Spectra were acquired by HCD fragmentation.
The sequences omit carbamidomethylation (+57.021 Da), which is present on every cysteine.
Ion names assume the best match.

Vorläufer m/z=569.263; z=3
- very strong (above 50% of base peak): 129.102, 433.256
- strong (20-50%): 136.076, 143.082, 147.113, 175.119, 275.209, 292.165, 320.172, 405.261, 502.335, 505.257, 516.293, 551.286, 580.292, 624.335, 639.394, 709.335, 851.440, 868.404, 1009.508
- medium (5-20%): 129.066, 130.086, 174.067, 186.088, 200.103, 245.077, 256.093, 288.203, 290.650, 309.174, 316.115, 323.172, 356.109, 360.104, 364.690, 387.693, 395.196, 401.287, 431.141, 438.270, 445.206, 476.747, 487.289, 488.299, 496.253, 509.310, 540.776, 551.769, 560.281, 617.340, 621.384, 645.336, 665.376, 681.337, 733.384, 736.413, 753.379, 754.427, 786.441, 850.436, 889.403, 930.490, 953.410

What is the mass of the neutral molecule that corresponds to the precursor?
Result 1704.767 Da; calc: (m/z − 1.00728) × 3.

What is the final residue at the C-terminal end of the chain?
It is lysine (K).

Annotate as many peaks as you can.
- y1, 147.113
- y2, 275.209
- y3, 438.270
- y4, 509.310
- y5, 624.335
- y6, 753.379
- y7, 868.404
- b2, 320.172
- b3, 433.256
- b4, 580.292
- b4++, 290.650
- b5, 709.335
- b7, 953.410
- y1-H2O, 129.102
- y1-NH3, 130.086
- b4-CH4SO, 516.293
- b5-CH4SO, 645.336
- b7-CH4SO, 889.403
- a3, 405.261
- a5, 681.337
- internal EDA, 316.115
- internal DED, 360.104
- internal DEDA, 431.141
- Imm-Y, 136.076

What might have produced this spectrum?
RYLM[+15.9949]EEDEDAYKK
Reliability: 0.99